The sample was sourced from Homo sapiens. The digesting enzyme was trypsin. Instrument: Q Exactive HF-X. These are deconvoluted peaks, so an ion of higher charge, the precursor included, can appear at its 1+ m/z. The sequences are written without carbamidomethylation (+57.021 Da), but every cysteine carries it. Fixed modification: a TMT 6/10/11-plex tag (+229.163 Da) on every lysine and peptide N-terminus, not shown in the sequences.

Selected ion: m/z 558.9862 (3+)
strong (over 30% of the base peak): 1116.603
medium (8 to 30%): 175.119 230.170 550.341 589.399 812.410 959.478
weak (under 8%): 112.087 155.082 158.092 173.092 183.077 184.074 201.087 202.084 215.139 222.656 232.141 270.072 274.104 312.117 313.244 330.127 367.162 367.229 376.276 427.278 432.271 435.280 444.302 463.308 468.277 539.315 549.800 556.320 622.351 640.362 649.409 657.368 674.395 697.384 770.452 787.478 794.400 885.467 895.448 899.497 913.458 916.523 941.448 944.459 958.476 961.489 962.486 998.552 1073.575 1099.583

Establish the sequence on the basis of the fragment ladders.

Precursor neutral mass is 1673.937 Da (m/z 558.9862, charge state 3+).

Take water plus a proton (19.018) as the start and read the y series from the C-terminus:
y1 376.276: +357.258 = K(+229.16)
y2 463.308: +87.032 = S
y3 550.341: +87.033 = S
y4 649.409: +99.068 = V
Going from the last y ion to the whole peptide (MH+): 1025.54 = a gap (residues unknown)

b series, read from the N-terminus, beginning at a proton (1.007):
b1 367.229: +366.222 = H with the terminal +229.16
b2 468.277: +101.048 = T
b3 539.315: +71.038 = A
b4 640.362: +101.047 = T
b5 697.384: +57.022 = G
b6 812.410: +115.026 = D
b7 913.458: +101.048 = T

b 913.458 plus y 649.409 differs from the neutral mass plus two protons by 113.08 = L/I

Match: HTATGDTIVSSK, calculated mass 1673.935 Da. The mass differences alone cannot distinguish L from I.

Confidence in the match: almost certain, 99%
Annotation:
550.341	y3
812.410	b6
230.170	tag ion
895.448	b7-H2O
649.409	y4
913.458	b7
463.308	y2
539.315	b3
376.276	y1
432.271	y6++
640.362	b4
885.467	a7
367.229	b1
697.384	b5
622.351	b4-H2O
468.277	b2
794.400	b6-H2O